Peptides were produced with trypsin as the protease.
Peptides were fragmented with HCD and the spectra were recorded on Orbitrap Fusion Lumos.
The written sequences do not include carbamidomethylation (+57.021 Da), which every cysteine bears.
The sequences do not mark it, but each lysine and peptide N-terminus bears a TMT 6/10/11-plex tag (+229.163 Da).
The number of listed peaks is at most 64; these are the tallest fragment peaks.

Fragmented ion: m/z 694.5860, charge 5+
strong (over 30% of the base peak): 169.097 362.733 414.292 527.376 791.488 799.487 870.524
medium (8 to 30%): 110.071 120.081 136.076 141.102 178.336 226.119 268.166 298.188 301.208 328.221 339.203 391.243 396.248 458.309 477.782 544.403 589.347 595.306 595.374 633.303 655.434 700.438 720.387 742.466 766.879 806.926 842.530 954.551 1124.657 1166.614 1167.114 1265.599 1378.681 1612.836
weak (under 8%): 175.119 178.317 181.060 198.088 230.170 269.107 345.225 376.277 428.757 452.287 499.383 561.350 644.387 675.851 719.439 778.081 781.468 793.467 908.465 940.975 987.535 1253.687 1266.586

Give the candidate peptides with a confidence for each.
- ALLQSGAPAVPQLLHMPDFEGLYPVHLAVR - very high, 99%

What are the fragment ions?
mz,ion
110.071,imm H
120.081,imm F
136.076,imm Y
141.102,int. AP-CO
169.097,int. AP
175.119,y1
226.119,int. PQ
230.170,intact tag
268.166,int. PAV
269.107,int. HM
298.188,y5^2
301.208,b1
339.203,int. PQL
345.225,y3
396.248,y7^2
414.292,b2
452.287,int. PQLL
458.309,y4
477.782,y8^2
499.383,a3
527.376,b3
589.347,int. PQLLH
595.374,y5
655.434,b4
720.387,int. PQLLHM
742.466,b5
778.081,y20^3
791.488,y7
799.487,b6
806.926,y14^2
842.530,a7
870.524,b7
940.975,y16^2
954.551,y8
1124.657,y10
1166.614,y20^2
1167.114,y20^2 isotope
1612.836,y14